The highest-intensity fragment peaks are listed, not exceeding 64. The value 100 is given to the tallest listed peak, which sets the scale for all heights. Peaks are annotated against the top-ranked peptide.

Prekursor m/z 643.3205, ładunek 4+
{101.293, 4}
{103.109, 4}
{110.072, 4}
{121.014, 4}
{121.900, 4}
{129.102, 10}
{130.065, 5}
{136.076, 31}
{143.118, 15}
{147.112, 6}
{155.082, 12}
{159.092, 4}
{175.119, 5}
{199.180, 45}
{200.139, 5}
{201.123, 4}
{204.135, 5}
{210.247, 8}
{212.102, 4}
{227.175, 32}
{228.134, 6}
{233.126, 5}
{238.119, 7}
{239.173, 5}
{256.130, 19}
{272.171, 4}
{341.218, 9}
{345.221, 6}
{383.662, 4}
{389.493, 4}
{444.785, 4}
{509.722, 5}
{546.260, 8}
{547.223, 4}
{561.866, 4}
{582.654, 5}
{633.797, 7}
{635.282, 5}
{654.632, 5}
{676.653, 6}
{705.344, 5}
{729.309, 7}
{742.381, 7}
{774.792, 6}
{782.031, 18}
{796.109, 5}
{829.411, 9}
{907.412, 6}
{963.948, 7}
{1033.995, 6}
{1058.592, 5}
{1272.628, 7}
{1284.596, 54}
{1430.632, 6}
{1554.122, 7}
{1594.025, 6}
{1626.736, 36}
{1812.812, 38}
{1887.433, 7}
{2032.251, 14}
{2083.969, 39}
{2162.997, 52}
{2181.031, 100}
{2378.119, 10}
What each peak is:
- 175.119: y1 +R
- 345.221: y3 +LG
- 742.381: y7
- 829.411: y8 +S
- 1272.628: y12
- 705.344: y13(2+) +H
- 1626.736: y15 +C[Carbamidomethyl]G
- 1812.812: y16 +W
- 2083.969: y19 +GTL
- 2181.031: y20 +P
- 782.031: y21(3+) +Y
- 227.175: b2 +II
- 2162.997: y20-18
- 2378.119: b22-18
- 199.180: a2
- 155.082: int PG
- 212.102: int PN
- 238.119: int PGT-18
- 256.130: int PGT
- 110.072: immonium H
- 136.076: immonium Y
- 159.092: immonium W
Rank 1: IIYPGTLWC[Carbamidomethyl]GHGNK[Carbamidomethyl]SSGPNELGR (prob. 0.60); IIYPGTLWC[Carbamidomethyl]GH[Carbamidomethyl]GNKSSGPNELGR (prob. 0.05); something else (prob. 0.35)
Too few site-determining ions to place the modification firmly.

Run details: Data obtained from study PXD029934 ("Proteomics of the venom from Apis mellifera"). The specimen is from Apis mellifera. Conditions of this sample: material: crude venom. The peptides come from proteins digested with trypsin. MS/MS acquired on Q Exactive HF-X.